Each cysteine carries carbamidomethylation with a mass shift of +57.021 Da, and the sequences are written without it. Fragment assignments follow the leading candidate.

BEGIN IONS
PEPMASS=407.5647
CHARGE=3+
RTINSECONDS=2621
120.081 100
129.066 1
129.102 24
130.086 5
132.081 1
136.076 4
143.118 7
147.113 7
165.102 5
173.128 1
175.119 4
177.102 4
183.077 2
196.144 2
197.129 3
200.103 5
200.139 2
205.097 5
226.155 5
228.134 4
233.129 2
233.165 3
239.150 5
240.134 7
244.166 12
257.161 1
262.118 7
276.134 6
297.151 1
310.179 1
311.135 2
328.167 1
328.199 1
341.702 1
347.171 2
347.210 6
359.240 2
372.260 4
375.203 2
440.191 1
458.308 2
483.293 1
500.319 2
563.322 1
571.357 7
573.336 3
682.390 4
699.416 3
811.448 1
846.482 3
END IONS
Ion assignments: 120.081 F immonium, 129.102 y1-18, 244.166 y2, 571.357 y5, 262.118 b3, 147.113 y1, 347.210 a4, 276.134 internal-FQ, 226.155 y2-18, 200.103 internal-QA, 205.097 b2, 130.086 y1-17, 372.260 y3, 228.134 internal-GGI, 682.390 y6-17, 177.102 a2, 699.416 y6, 846.482 y7, 375.203 b4, 347.171 internal-FQA, 500.319 y4, 483.293 y4-17, 257.161 internal-QK, 328.199 internal-AQK, 341.702 y6-17^2
Candidate: FGGIFQAQKPK
Reliability: firm
Mods: none | Elemental formula: C58H89N15O14 | Precursor mass error: +0.8 ppm | Backbone bonds with an ion: 9 of 10 | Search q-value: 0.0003 | Protein match: Uncharacterized protein (TDE_1269, Q73N86) | Protein positions: 39-49 | Taxon: Treponema denticola | Order not shown by the fragments: F1-G2

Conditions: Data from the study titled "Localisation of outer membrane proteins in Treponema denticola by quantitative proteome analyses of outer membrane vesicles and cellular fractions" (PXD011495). Sample source (organism): Treponema denticola ATCC 35405. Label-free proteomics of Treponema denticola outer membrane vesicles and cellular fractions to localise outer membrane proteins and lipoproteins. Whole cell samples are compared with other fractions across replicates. Sample conditions: strain: ATCC 35405. Peptides were generated by digestion with trypsin. Spectra were acquired on Q Exactive.